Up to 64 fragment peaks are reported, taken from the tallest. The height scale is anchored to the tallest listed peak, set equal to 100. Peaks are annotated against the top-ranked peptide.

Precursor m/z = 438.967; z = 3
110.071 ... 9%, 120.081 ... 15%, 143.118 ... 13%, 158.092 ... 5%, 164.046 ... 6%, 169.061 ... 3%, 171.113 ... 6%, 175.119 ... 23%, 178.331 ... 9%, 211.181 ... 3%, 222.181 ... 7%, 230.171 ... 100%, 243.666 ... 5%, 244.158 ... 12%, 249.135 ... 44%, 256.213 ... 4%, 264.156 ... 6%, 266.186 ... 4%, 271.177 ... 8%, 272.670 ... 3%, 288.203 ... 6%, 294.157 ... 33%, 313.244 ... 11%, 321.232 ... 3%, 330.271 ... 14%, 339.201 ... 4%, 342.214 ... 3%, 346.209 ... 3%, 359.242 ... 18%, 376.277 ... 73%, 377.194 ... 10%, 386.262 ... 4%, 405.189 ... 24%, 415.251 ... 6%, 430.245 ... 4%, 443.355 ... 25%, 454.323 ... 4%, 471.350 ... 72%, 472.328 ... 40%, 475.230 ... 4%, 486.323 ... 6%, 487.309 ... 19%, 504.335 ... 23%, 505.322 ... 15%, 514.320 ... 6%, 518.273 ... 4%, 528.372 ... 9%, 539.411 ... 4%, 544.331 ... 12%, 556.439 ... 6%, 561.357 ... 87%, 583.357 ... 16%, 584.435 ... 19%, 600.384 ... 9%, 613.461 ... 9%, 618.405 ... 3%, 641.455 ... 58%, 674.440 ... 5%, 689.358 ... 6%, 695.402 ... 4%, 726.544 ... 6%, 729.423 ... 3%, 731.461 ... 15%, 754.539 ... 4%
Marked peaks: 376.277 is y1, 504.335 is y2, 561.357 is y3, 674.440 is y4, 731.461 is y5, 471.350 is b2, 584.435 is b3, 641.455 is b4, 321.232 is b4++, 754.539 is b5, 486.323 is y2-H2O, 487.309 is y2-NH3, 244.158 is y2-NH3++, 544.331 is y3-NH3, 272.670 is y3-NH3++, 454.323 is b2-NH3, 330.271 is a1, 443.355 is a2, 556.439 is a3, 613.461 is a4, 726.544 is a5, 143.118 is internal LG-CO, 171.113 is internal LG, 230.171 is intact tag
Putative peptide: K(tmt)LLGLGQK(tmt)
Chance of being right: 55%
Runners-up: (tmt)-KLLGLGQK(tmt) (40%)
Source protein: Nuclear autoantigenic sperm protein (NASP, P49321); Position in protein: 45-52; Organism: Homo sapiens; Neutral mass: 1313.879 Da

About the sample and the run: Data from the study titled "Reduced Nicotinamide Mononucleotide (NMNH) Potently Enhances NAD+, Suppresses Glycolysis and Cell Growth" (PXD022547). The sample originates from Homo sapiens. Digest: trypsin. Spectra were recorded on Orbitrap Fusion Lumos using HCD fragmentation.